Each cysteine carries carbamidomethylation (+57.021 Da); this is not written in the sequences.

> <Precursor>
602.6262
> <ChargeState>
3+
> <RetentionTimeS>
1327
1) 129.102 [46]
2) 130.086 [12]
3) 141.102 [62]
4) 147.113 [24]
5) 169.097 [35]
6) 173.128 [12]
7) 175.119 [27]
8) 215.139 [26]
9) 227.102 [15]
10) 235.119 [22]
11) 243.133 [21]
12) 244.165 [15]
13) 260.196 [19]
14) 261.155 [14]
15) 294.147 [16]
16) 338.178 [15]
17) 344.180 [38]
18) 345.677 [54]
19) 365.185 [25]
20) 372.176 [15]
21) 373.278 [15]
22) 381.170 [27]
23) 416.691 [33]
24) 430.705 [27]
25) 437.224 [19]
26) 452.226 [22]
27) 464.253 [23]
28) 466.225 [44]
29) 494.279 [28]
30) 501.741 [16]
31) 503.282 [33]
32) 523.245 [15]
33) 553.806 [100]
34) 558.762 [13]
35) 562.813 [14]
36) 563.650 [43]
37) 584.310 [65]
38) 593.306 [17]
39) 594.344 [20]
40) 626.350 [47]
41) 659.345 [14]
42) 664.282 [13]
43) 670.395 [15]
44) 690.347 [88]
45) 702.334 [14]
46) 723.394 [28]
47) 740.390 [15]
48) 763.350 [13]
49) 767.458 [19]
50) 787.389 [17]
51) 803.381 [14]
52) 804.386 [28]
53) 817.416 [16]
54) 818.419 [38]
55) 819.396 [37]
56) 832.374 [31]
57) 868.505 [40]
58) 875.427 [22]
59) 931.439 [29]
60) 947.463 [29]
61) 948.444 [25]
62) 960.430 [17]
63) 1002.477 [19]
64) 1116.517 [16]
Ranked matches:
  APPHHYEVANPEVAM[Oxidation]K: 0.99
Molecular formula: C80H120N22O24S | Precursor error: +0.1 ppm | Explained intensity: 47% | Cleavages seen: 10 of 15 | Precursor neutral mass: 1804.857 Da
Peak assignments: y1-H2O (129.10); y1-NH3 (130.09); a2 (141.10); y1 (147.11); b2 (169.10); y2 (294.15); y6^2 (345.68); y3 (365.19); int. PHH (372.18); b7^2 (416.69); y4 (464.25); b8^2 (466.23); b9^2 (501.74); b10^2 (558.76); y6-CH4SO (626.35); int. PHHYE (664.28); y6 (690.35); y12^2 (702.33); y7-CH4SO (740.39); int. PHHYEV (763.35); y14-CH4SO^2 (787.39); y7 (804.39); y14^2 (819.40); b7 (832.37); y8 (875.43); b8 (931.44); b9 (1002.48); b10 (1116.52)

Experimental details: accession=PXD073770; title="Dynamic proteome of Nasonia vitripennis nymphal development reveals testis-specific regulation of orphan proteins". The sample material stems from Nasonia vitripennis. Proteins were subjected to digestion with trypsin. These spectra were measured on Q Exactive HF.